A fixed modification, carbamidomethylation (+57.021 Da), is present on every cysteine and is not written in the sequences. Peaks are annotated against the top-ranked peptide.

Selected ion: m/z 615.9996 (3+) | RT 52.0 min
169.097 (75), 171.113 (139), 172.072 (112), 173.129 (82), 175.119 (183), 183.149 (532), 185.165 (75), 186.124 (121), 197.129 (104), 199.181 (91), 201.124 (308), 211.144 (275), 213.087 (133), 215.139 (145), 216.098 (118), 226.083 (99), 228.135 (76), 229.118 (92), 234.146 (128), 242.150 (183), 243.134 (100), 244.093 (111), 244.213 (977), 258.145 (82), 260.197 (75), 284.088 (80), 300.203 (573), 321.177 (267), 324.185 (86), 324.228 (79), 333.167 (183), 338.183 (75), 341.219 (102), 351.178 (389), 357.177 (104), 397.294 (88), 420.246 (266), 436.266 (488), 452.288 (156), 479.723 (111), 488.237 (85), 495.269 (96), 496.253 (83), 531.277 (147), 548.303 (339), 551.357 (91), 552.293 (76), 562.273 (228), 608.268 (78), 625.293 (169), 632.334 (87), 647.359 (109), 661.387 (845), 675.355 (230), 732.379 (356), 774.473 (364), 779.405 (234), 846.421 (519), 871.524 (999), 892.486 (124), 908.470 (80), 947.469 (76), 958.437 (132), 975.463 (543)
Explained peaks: IG internal (171.113) | GN internal (172.072) | PI-CO internal (183.149) | a2 (186.124) | PI internal (211.144) | NE-CO internal (216.098) | NE-H2O internal (226.083) | NI internal (228.135) | y2 (234.146) | IQ internal (242.150) | NE internal (244.093) | y3 (321.177) | PII internal (324.228) | b3-H2O (333.167) | b6(2+) (338.183) | IQV internal (341.219) | b3 (351.178) | y4 (420.246) | y8(2+) (436.266) | PIIQ internal (452.288) | b9-NH3(2+) (479.723) | b9(2+) (488.237) | PNIGN internal (496.253) | y5-NH3 (531.277) | y5 (548.303) | PIIQV internal (551.357) | b5 (562.273) | PNIGNE internal (625.293) | a6 (647.359) | y6 (661.387) | b6 (675.355) | b7 (732.379) | y7 (774.473) | b8 (846.421) | y8 (871.524) | a9 (947.469) | b9-NH3 (958.437) | b9 (975.463)
Best candidate: NVHPNIGNEPIIQVSSK (0.99)
Molecular formula: C80H132N24O26; Bond coverage: 12 of 16; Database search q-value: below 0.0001; Observed mass: 1844.977 Da

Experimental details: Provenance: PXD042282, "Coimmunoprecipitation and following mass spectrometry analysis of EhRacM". Origin (species): Entamoeba histolytica HM-1:IMSS. Sample details: strain: HM-1:IMSS; material: trophozoites; genotype: HA-EhRacM overexpression; treatment: DSP crosslinking; medium: BIS medium; extract: anti-HA co-immunoprecipitation eluate. Cleaved with trypsin. Acquisition instrument: Orbitrap Fusion Lumos.